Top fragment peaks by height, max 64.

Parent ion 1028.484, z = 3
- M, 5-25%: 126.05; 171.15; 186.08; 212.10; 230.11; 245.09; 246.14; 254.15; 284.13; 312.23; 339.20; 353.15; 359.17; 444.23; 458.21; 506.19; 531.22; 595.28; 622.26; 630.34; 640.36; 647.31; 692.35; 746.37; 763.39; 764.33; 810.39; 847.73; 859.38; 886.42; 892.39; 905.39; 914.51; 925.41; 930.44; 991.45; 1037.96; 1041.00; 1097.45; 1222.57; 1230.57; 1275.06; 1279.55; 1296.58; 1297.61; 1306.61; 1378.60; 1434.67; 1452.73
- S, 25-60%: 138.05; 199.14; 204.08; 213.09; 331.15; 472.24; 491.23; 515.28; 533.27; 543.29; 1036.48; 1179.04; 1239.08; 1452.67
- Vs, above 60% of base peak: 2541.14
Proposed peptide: VVIC[Carbamidomethyl]APSPDAPMFVM[Oxidation]GVNEKDYNPGTMK (55%); else VVIC[Carbamidomethyl]APSPDAPM[Oxidation]FVMGVNEKDYNPGTMK (35%)
Identified fragments (top candidate):
533.27 → y5
647.31 → y6
810.39 → y7
925.41 → y8
1296.58 → y11
1452.67 → y13
1179.04 → y21²⁺
1222.57 → y22²⁺
2541.14 → y23
1306.61 → y24²⁺
199.14 → b2
312.23 → b3
543.29 → b5
640.36 → b6
1036.48 → y9-NH3
1279.55 → y11-NH3
1378.60 → y12-NH3
1434.67 → y13-H2O
1297.61 → y24-H2O²⁺
212.10 → int NP
444.23 → int VIC[Carbamidomethyl]A

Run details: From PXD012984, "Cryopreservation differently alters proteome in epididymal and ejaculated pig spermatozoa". The sample comes from Sus scrofa domesticus. Recorded for this sample: material: spermatozoa. Cleaved with trypsin. The mass spectrometer used for acquisition was TripleTOF 5600.